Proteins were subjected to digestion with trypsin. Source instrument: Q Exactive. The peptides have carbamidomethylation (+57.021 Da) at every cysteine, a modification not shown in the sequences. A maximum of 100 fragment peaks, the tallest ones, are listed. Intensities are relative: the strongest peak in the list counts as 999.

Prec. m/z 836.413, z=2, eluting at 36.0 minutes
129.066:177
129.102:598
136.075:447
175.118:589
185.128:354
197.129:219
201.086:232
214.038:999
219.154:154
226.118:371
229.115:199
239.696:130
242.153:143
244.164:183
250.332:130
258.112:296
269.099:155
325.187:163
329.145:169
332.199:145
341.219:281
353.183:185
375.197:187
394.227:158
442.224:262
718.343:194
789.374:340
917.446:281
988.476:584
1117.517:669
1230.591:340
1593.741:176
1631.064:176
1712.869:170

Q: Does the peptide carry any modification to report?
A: None to report.

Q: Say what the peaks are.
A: y10 at 1117.517; y1 at 175.118; y9 at 988.476; b2 at 185.128; y7 at 789.374; y11 at 1230.591; y8 at 917.446; b4 at 442.224; y6 at 718.343; y3 at 375.197; internal-AEQ at 329.145

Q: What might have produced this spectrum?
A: IAEQLEAQADVEAER (0.99)

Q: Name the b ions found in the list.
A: b2 and b4.

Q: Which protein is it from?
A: ATP synthase subunit b-delta (atpFH, P9WPV3), residues 83 to 97.